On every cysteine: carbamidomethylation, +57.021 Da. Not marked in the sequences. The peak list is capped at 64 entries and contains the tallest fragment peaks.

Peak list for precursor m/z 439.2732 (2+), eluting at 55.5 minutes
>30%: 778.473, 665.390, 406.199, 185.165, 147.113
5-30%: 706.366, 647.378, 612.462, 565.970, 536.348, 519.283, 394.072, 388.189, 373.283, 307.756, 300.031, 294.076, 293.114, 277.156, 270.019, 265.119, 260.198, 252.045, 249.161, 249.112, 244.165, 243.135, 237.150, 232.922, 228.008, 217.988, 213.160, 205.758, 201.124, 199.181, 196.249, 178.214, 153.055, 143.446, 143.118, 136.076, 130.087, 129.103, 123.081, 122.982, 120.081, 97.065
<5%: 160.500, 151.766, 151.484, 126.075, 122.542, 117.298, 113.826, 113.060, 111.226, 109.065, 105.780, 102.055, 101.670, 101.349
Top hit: VLEYLIK
P(correct): 0.99
Precursor error: -0.2 ppm; Explained intensity: 69%; Species: Plasmodium berghei
Peak labels:
* 147.113 = y1+
* 260.198 = y2+
* 373.283 = y3+
* 536.348 = y4+
* 665.390 = y5+
* 778.473 = y6+
* 213.160 = b2+
* 129.103 = y1-H2O+
* 130.087 = y1-NH3+
* 647.378 = y5-H2O+
* 185.165 = a2+
* 243.135 = int. LE
* 249.161 = int. YL-CO
* 265.119 = int. EY-CO
* 277.156 = int. YL
* 293.114 = int. EY
* 388.189 = int. LEY-H2O
* 406.199 = int. LEY
* 519.283 = int. LEYL
* 102.055 = imm(E)
* 136.076 = imm(Y)

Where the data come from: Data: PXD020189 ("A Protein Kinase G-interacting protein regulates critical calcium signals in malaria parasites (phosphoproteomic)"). Species: Plasmodium berghei ANKA. Sample details: strain: ANKA. Proteins were subjected to digestion with trypsin. Acquired on Orbitrap Fusion Lumos.